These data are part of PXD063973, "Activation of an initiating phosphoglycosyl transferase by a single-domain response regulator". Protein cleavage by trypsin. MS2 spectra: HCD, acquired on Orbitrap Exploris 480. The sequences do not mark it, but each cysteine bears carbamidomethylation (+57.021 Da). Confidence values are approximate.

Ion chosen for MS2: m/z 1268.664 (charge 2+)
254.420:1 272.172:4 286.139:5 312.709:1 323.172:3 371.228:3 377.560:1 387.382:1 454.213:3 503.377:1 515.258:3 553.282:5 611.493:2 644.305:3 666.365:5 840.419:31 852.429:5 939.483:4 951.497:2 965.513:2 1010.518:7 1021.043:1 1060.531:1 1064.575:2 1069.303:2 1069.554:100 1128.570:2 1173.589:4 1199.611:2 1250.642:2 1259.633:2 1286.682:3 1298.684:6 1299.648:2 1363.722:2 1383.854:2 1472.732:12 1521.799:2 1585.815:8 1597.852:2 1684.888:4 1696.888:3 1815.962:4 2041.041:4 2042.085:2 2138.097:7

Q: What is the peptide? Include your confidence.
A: LDGIPPQMVLGELYAVPVEGGEPR
Certainty: 0.99
Other candidates: none in contention

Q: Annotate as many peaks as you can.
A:
1069.554  y20(2+)
840.419  y8
1472.732  y14
1585.815  y15
2138.097  y20
1010.518  y10
286.139  b3
666.365  int PPQMVL
852.429  b8
553.282  int PPQMV
1173.589  y11
939.483  y9
2041.041  y19
272.172  y2
1815.962  y17
1684.888  y16
454.213  int PPQM
1696.888  b16
515.258  y5
1286.682  y12
323.172  int PPQ
644.305  y6
1259.633  precursor-H2O(2+)
1064.575  b10
1363.722  b13
1250.642  b12
951.497  b9
1597.852  b15
1060.531  y20-H2O(2+)
1021.043  y19(2+)

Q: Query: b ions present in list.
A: b3, b8, b9, b10, b12, b13, b15 and b16.

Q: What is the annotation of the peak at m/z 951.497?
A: The peak at m/z 951.497 comes from b9, that is, the first 9 residues (LDGIPPQMV), charge 1+.